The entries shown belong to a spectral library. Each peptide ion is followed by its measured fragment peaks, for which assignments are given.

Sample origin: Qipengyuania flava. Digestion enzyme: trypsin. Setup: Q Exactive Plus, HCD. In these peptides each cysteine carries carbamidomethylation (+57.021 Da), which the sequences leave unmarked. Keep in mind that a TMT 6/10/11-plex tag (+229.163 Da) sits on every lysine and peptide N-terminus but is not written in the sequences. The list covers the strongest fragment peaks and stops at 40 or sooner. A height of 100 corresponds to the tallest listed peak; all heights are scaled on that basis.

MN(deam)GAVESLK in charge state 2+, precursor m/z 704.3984
103.618	3	?
110.071	10	?
169.097	7	?
175.119	8	?
186.087	4	?
187.070	4	?
204.097	9	?
230.170	51	whole tag
297.155	6	?
333.214	12	a1
361.210	19	b1
372.187	7	?
376.275	24	y1
379.218	11	?
422.258	3	?
427.705	6	?
444.704	7	?
468.265	4	?
475.235	6	?
476.237	100	b2
489.360	3	y2
533.257	4	b3
576.391	15	y3
604.290	3	b4
608.318	5	?
671.870	9	?
695.392	6	prec-H2O²⁺
707.398	3	?
774.445	3	?
821.425	3	?
822.434	11	?
832.414	3	b6
932.560	62	y7
935.523	7	?
1047.580	17	y8
1178.631	3	?
1186.596	3	?
1249.657	9	?
1250.661	14	?
1251.662	18	?
P(correct): 99%

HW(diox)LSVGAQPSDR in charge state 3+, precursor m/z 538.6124
101.071	24	imm Q
110.071	10	imm H
146.060	6	?
159.112	6	?
174.055	25	?
175.119	55	y1
192.632	11	?
230.170	26	whole tag
248.180	13	?
279.153	21	?
292.644	14	y5-H2O²⁺
293.152	60	b2²⁺
299.061	18	?
300.061	5	?
301.059	16	?
335.696	28	?
339.233	5	a1
349.695	24	b3²⁺
367.229	28	b1
377.177	6	y3
384.204	60	b4-H2O²⁺
384.254	29	?
393.209	37	b4²⁺
419.741	11	?
423.233	20	?
457.203	23	y4-NH3
471.255	16	b6²⁺
474.230	96	y4
557.297	6	a2
584.283	5	y5-H2O
585.299	57	b2
602.288	6	y5
673.323	15	y6
698.381	16	b3
730.346	100	y7
767.402	23	b4-H2O
785.411	37	b4
829.411	15	y8
916.448	21	y9
941.491	6	b6
P(correct): 90%

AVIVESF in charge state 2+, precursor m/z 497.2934
102.055	14	imm E
120.081	87	imm F
133.042	2	?
136.075	9	?
166.086	71	y1
171.076	3	?
175.119	3	?
175.157	2	?
199.070	3	?
207.112	15	?
230.170	24	whole tag
235.106	6	y2-H2O
253.118	27	y2
263.138	8	?
273.212	3	a1
301.207	23	b1
343.253	4	?
344.212	8	?
346.140	3	?
372.275	10	?
376.274	17	?
399.272	2	?
400.275	60	b2
433.298	2	?
447.313	4	?
485.362	10	a3
512.359	7	?
513.359	100	b3
523.343	11	?
560.392	3	?
572.324	3	?
584.435	2	a4
611.428	3	?
612.426	51	b4
652.380	3	?
702.412	3	?
713.471	7	a5
741.468	30	b5
810.489	3	b6-H2O
828.498	3	b6
P(correct): 99%

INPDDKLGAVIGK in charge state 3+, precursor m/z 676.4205
110.072	8	?
120.081	9	?
136.075	15	?
175.119	9	?
175.156	10	?
230.170	100	whole tag
315.258	18	a1
343.254	27	b1
376.275	35	y1
433.297	27	y2
444.266	11	?
447.314	10	?
457.296	28	b2
489.362	10	?
495.312	12	?
508.298	11	?
546.379	26	y3
571.337	11	b6²⁺
605.369	33	?
622.426	42	y8²⁺
627.879	10	b7²⁺
645.450	10	y4
648.412	20	?
656.387	12	b8²⁺
669.374	20	b4
679.941	25	y9²⁺
691.906	22	b9²⁺
741.442	18	b10²⁺
773.508	16	y6
784.401	27	b5
785.980	26	y11²⁺
797.983	9	b11²⁺
842.997	22	y12²⁺
857.475	9	?
899.553	17	?
927.055	8	?
935.068	19	?
935.562	45	?
936.064	57	?
936.566	72	?
P(correct): 99%

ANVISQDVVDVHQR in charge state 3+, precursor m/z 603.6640
101.071	7	imm Q
110.071	27	imm H
120.080	7	?
136.076	7	?
169.133	5	?
175.119	29	y1
187.107	6	?
216.097	14	int(SQ)
220.621	9	y3²⁺
230.170	43	whole tag
244.092	9	int(QD)
246.155	9	?
248.180	27	?
301.206	7	b1
303.178	12	y2
314.098	13	?
314.204	6	?
331.124	23	int(SQD)
359.212	8	?
376.274	13	?
415.250	35	b2
440.235	17	y3
486.324	24	a3
513.322	6	?
514.318	100	b3
520.828	13	?
537.960	9	?
539.304	37	y4
545.299	7	?
559.293	6	?
627.402	53	b4
654.330	42	y5
675.392	5	?
696.428	7	b5-H2O
714.434	13	b5
753.399	46	y6
852.465	15	y7
957.519	33	b7
967.493	18	y8
1182.590	9	y10
P(correct): 99%